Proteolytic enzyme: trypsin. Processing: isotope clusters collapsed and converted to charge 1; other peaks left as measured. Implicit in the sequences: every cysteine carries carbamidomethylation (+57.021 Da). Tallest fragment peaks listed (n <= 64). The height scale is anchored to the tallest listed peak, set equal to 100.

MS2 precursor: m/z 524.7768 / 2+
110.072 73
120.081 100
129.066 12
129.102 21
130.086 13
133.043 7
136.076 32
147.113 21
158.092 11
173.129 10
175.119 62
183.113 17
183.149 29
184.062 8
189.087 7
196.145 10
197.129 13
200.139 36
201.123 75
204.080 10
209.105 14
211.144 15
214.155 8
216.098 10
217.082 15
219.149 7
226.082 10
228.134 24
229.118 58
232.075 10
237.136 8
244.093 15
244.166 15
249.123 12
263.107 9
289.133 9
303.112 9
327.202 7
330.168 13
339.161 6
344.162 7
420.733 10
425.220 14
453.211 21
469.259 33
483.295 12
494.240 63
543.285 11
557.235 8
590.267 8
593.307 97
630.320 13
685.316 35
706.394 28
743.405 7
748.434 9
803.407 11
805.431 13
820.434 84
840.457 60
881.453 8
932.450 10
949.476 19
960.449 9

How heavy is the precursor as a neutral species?
1047.539 Da, i.e. (m/z − 1.00728) × 2.

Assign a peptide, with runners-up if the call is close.
  VENIVSTMR	very strong

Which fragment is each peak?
{"175.119": "y1", "494.240": "y4", "593.307": "y5", "706.394": "y6", "820.434": "y7", "949.476": "y8", "229.118": "b2", "158.092": "y1-NH3", "289.133": "y2-NH3", "803.407": "y7-NH3", "932.450": "y8-NH3", "201.123": "a2", "327.202": "int(NIV)"}

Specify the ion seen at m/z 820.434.
You are looking at y7 at m/z 820.434, which corresponds to the last 7 residues (NIVSTMR), charge 1+.

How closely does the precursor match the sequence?
Against the calculated m/z of 524.7764, the error is +0.7 ppm.